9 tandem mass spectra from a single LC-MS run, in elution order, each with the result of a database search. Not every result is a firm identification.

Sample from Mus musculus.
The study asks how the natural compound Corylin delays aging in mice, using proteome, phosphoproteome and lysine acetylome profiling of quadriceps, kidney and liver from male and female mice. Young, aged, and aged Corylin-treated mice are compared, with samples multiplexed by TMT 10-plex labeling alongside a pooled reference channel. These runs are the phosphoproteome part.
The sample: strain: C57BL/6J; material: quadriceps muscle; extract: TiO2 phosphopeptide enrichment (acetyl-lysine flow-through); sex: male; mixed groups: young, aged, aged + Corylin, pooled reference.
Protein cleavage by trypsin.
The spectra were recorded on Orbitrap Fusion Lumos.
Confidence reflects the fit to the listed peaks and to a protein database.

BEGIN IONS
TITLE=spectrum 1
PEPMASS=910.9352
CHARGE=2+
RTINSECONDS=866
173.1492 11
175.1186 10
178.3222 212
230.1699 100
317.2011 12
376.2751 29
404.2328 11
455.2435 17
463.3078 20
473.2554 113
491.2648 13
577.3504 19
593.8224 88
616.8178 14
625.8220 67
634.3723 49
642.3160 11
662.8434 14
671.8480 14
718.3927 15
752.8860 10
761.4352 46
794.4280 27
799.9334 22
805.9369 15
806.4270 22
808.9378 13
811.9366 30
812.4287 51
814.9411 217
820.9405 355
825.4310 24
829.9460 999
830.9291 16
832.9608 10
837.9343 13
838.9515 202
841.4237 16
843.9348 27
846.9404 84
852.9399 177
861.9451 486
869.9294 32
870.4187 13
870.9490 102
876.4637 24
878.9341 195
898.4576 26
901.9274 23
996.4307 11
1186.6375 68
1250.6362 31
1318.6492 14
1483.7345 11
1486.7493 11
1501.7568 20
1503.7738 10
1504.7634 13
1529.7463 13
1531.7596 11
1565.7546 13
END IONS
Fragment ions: 376.2751 = y1, 463.3078 = y2, 577.3504 = y3, 825.4310 = y5, 1250.6362 = y9, 625.8220 = y9(2+), 317.2011 = b1, 404.2328 = b2, 996.4307 = b7, 761.4352 = y5-CH4SO, 876.4637 = y6-CH4SO, 1186.6375 = y9-CH4SO, 593.8224 = y9-CH4SO(2+), 616.8178 = y9-H2O(2+), 473.2554 = b3-H3PO4, 898.4576 = b7-H3PO4, 861.9451 = parent-H3PO4(2+), 878.9341 = parent-CH4SO(2+), 901.9274 = parent-H2O(2+), 230.1699 = tag ion
Best hit: (tmt)-SSS(ph)PGRDTM(ox)NSK(tmt) 98%
Share of listed intensity explained: 32%
From protein: Ubiquitin carboxyl-terminal hydrolase 2 (Usp2, O88623)
Taxon: Mus musculus

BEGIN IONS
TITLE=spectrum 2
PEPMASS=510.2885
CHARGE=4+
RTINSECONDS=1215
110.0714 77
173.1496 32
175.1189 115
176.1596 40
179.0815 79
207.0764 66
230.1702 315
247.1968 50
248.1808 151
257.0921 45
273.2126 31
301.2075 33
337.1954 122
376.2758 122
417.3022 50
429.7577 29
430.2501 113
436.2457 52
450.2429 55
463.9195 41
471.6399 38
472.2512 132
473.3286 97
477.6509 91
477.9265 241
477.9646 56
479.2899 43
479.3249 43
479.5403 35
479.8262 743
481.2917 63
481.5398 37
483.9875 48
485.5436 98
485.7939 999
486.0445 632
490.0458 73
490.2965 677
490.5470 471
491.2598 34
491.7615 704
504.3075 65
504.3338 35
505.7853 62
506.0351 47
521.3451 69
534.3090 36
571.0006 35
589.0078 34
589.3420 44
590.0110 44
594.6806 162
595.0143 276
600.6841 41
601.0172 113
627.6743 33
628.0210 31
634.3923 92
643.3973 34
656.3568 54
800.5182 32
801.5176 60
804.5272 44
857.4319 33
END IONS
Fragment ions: 376.2758 = y1, 504.3338 = y2, 479.8262 = y4(2+), 301.2075 = b1, 430.2501 = b2, 337.1954 = b4(2+), 450.2429 = b6(2+), 521.3451 = y5-H3PO4(2+), 634.3923 = y7-H3PO4(2+), 656.3568 = b4-NH3, 491.7615 = b7-H3PO4(2+), 273.2126 = a1, 485.7939 = parent-H3PO4(4+), 505.7853 = parent-H2O(4+), 506.0351 = parent-NH3(4+), 230.1702 = tag ion, 486.0445 = parent-H3PO4(4+) M+1
Best hit: (tmt)-AESRPET(ph)PK(tmt)QK(tmt) 99%
Share of listed intensity explained: 50%
From protein: Nipped-B-like protein (Nipbl, Q6KCD5)
Taxon: Mus musculus

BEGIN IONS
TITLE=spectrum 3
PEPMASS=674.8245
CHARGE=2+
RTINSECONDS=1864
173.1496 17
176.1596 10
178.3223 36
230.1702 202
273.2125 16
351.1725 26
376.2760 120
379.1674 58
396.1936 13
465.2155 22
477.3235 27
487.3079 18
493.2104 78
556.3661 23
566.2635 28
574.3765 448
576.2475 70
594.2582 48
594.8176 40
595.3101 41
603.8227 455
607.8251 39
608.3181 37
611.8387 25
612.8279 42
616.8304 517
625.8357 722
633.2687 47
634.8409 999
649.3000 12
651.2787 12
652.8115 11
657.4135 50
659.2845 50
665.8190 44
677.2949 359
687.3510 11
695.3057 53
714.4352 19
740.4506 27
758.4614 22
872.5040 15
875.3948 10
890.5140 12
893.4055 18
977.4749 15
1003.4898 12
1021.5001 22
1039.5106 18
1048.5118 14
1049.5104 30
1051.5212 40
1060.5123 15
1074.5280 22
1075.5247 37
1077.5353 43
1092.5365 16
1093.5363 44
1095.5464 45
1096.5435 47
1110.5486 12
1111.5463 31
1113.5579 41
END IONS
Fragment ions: 376.2760 = y1, 477.3235 = y2, 574.3765 = y3, 379.1674 = b1, 493.2104 = b2, 594.2582 = b3, 556.3661 = y3-H2O, 657.4135 = y4-H3PO4, 758.4614 = y5-H3PO4, 872.5040 = y6-H3PO4, 576.2475 = b3-H2O, 677.2949 = b4-H3PO4, 875.3948 = b6-H3PO4, 351.1725 = a1, 465.2155 = a2, 566.2635 = a3, 625.8357 = parent-H3PO4(2+), 665.8190 = parent-H2O(2+), 230.1702 = tag ion
Best hit: (tmt)-C(mmts)NTT(ph)PTK(tmt) 99%
Share of listed intensity explained: 44%
From protein: Titin (Ttn, A2ASS6)
Taxon: Mus musculus

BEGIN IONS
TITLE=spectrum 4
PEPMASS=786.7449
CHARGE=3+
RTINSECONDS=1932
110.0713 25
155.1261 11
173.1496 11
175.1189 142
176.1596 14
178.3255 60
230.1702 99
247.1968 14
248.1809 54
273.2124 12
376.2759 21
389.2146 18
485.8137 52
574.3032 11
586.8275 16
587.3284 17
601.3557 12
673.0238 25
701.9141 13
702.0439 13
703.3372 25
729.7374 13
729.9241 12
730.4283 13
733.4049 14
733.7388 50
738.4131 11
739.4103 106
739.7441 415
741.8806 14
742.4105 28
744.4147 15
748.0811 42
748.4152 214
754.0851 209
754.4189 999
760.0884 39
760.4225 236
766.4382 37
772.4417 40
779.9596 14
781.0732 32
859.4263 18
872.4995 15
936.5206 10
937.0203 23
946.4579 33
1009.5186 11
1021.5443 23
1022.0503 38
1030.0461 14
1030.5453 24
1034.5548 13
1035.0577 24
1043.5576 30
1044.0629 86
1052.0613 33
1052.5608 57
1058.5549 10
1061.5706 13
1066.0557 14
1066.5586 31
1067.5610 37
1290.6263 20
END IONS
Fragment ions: 175.1189 = y1, 389.2146 = y3, 703.3372 = y6, 859.4263 = y8, 946.4579 = y9, 1290.6263 = y13, 485.8137 = b5-H3PO4(2+), 601.3557 = b8-H3PO4(2+), 729.9241 = b11-H3PO4(2+), 936.5206 = b15-H3PO4(2+), 754.0851 = parent-H3PO4(3+), 781.0732 = parent-NH3(3+), 230.1702 = tag ion, 730.4283 = b11-H3PO4(2+) M+1, 937.0203 = b15-H3PO4(2+) M+1
Best hit: (tmt)-RK(tmt)GTS(ph)SGSLSGVGQEVDR 80%; (tmt)-RK(tmt)GT(ph)SSGSLSGVGQEVDR 15%
The peaks do not settle the modification site.
From protein: Immunoglobulin-like and fibronectin type III domain-containing protein 1 (Igfn1, Q3KNY0)
Taxon: Mus musculus

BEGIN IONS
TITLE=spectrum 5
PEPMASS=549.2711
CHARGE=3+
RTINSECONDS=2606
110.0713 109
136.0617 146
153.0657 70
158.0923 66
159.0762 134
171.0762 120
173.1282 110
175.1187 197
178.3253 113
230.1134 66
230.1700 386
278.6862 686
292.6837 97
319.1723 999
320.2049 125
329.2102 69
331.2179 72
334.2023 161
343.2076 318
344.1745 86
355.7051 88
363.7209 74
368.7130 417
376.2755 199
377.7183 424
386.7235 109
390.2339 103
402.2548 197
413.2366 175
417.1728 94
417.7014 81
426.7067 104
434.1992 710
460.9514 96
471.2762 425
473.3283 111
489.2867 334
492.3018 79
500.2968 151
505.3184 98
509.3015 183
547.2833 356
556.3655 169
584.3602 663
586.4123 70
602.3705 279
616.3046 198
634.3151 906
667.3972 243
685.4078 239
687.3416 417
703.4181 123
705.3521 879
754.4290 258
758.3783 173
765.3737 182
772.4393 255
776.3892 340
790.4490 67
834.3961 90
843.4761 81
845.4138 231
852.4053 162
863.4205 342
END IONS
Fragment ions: 175.1187 = y1, 319.1723 = y3, 434.1992 = y4, 547.2833 = y5, 634.3151 = y6, 705.3521 = y7, 776.3892 = y8, 863.4205 = y9, 331.2179 = b1, 402.2548 = b2, 158.0923 = y1-NH3, 417.1728 = y4-NH3, 616.3046 = y6-H2O, 687.3416 = y7-H2O, 344.1745 = y7-H2O(2+), 758.3783 = y8-H2O, 845.4138 = y9-H2O, 471.2762 = b3-H3PO4, 584.3602 = b4-H3PO4, 685.4078 = b5-H3PO4, 765.3737 = b5-H2O, 772.4393 = b6-H3PO4, 852.4053 = b6-H2O, 843.4761 = b7-H3PO4, 159.0762 = internal SA, 230.1134 = internal SAA, 230.1700 = tag ion
Best hit: (tmt)-TAS(ph)LTSAASIDGSR 50%; (tmt)-TASLTS(ph)AASIDGSR 25%; (tmt)-TASLT(ph)SAASIDGSR 25%
The peaks do not settle the modification site.
From protein: Protein NDRG2 (Ndrg2, Q9QYG0)
Taxon: Mus musculus

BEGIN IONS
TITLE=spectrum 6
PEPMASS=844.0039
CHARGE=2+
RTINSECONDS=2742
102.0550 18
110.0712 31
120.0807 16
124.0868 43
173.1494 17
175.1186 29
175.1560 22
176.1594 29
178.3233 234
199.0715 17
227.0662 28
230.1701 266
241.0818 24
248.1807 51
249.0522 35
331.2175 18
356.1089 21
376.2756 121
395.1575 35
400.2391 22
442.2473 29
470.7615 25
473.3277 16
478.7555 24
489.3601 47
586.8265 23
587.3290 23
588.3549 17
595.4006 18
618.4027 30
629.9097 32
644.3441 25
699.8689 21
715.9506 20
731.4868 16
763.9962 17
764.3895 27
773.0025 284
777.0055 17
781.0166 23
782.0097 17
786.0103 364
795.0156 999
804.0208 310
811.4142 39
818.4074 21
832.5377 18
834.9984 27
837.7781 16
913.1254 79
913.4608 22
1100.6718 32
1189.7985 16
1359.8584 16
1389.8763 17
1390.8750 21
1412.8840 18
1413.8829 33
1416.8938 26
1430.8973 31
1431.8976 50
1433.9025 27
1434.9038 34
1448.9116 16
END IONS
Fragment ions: 376.2756 = y1, 489.3601 = y2, 618.4027 = y3, 731.4868 = y4, 832.5377 = y5, 1189.7985 = y6, 595.4006 = y6(2+), 331.2175 = b1, 629.9097 = y7-H3PO4(2+), 400.2391 = b2-H3PO4, 1100.6718 = b6-H3PO4, 795.0156 = parent-H3PO4(2+), 834.9984 = parent-H2O(2+), 102.0550 = imm(E), 230.1701 = tag ion
Best hit: (tmt)-TS(ph)K(tmt)TIELK(tmt) 99%
Share of listed intensity explained: 41%
From protein: Nascent polypeptide-associated complex subunit alpha, muscle-specific form (Naca, P70670)
Taxon: Mus musculus

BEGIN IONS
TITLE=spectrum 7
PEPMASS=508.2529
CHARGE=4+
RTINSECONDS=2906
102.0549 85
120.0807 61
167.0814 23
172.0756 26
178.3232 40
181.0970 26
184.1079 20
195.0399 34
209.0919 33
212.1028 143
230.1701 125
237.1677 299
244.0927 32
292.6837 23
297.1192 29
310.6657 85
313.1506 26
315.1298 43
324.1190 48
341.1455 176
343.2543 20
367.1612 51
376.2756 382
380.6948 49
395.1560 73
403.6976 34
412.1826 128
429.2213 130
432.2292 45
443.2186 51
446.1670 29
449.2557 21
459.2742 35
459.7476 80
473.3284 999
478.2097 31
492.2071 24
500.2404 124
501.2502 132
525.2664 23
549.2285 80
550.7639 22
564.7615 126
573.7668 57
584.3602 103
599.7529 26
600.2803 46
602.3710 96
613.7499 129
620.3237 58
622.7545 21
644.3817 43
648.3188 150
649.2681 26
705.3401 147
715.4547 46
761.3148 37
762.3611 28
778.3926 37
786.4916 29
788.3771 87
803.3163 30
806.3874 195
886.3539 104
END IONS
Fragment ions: 376.2756 = y1, 473.3284 = y2, 237.1677 = y2(2+), 602.3710 = y3, 715.4547 = y4, 786.4916 = y5, 432.2292 = b2, 803.3163 = b5, 584.3602 = y3-H2O, 292.6837 = y3-H2O(2+), 501.2502 = b3-H3PO4, 648.3188 = b4-H3PO4, 705.3401 = b5-H3PO4, 806.3874 = b6-H3PO4, 886.3539 = b6-H2O, 184.1079 = internal PN-CO, 212.1028 = internal PN, 244.0927 = internal NE, 297.1192 = internal NEA-H2O, 313.1506 = internal TPN, 315.1298 = internal NEA, 341.1455 = internal PNE, 412.1826 = internal PNEA, 525.2664 = internal PNEAI, 102.0549 = imm(E), 120.0807 = imm(F), 230.1701 = tag ion
Best hit: (tmt)-SDS(ph)FGTPNEAIEPK(tmt) 98%
Share of listed intensity explained: 66%

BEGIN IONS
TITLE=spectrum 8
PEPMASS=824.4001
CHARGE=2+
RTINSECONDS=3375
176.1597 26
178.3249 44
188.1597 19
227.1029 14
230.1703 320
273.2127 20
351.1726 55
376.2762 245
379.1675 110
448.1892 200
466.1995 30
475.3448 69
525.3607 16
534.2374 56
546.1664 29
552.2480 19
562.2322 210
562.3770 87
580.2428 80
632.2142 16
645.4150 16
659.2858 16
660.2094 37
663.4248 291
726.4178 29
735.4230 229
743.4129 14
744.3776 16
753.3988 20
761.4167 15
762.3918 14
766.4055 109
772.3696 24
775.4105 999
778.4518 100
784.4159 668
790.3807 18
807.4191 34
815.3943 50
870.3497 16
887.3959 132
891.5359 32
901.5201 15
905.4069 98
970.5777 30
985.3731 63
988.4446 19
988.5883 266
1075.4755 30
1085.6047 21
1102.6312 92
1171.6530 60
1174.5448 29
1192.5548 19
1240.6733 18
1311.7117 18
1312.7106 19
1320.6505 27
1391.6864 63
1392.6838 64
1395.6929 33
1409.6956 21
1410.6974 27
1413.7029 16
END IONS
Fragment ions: 376.2762 = y1, 475.3448 = y2, 562.3770 = y3, 663.4248 = y4, 778.4518 = y5, 891.5359 = y6, 988.5883 = y7, 1102.6312 = y8, 379.1675 = b1, 546.1664 = b2, 660.2094 = b3, 870.3497 = b5, 985.3731 = b6, 645.4150 = y4-H2O, 970.5777 = y7-H2O, 1085.6047 = y8-NH3, 1171.6530 = y9-H3PO4, 448.1892 = b2-H3PO4, 562.2322 = b3-H3PO4, 659.2858 = b4-H3PO4, 772.3696 = b5-H3PO4, 887.3959 = b6-H3PO4, 988.4446 = b7-H3PO4, 1075.4755 = b8-H3PO4, 1174.5448 = b9-H3PO4, 351.1726 = a1, 632.2142 = a3, 775.4105 = parent-H3PO4(2+), 815.3943 = parent-H2O(2+), 230.1703 = tag ion
Best hit: (tmt)-C(mmts)S(ph)NPLDTSVK(tmt) 99%
Share of listed intensity explained: 66%
From protein: CTP synthase 1 (Ctps1, P70698)
Taxon: Mus musculus

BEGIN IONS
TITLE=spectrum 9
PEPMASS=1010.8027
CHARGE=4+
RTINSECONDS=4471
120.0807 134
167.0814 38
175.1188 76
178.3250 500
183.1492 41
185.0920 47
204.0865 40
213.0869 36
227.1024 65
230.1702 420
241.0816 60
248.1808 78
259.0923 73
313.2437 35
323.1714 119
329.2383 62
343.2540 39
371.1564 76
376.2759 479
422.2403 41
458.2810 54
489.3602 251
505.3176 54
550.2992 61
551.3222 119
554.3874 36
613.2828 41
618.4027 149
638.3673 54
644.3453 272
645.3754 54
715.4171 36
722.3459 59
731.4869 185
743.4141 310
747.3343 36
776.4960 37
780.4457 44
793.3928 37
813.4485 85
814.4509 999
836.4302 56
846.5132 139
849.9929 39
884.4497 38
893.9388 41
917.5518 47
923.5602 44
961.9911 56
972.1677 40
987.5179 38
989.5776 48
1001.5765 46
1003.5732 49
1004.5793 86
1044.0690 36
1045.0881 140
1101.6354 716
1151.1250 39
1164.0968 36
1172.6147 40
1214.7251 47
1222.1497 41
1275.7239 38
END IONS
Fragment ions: 376.2759 = y1, 489.3602 = y2, 618.4027 = y3, 731.4869 = y4, 846.5132 = y5, 917.5518 = y6, 1004.5793 = y7, 1101.6354 = y8, 551.3222 = y8(2+), 1214.7251 = y9, 329.2383 = b1, 458.2810 = b2, 644.3453 = b4, 743.4141 = b5, 814.4509 = b6, 1003.5732 = b15(2+), 1045.0881 = b16-H3PO4(2+), 1151.1250 = b18-H3PO4(2+), 715.4171 = a5, 167.0814 = internal PS-H2O, 185.0920 = internal PS, 213.0869 = internal PD, 323.1714 = internal PPQ, 371.1564 = internal PSAD, 422.2403 = internal PPQV, 550.2992 = internal PPQVQ, 613.2828 = internal PSADLE, 230.1702 = tag ion
Best hit: (tmt)-VEADVAPPQVQGDLK(tmt)T(ph)PDLSVQLPSADLELK(tmt) 95%
Share of listed intensity explained: 69%
From protein: AHNAK nucleoprotein 2 (Ahnak2, A0A7N9VR94)
Taxon: Mus musculus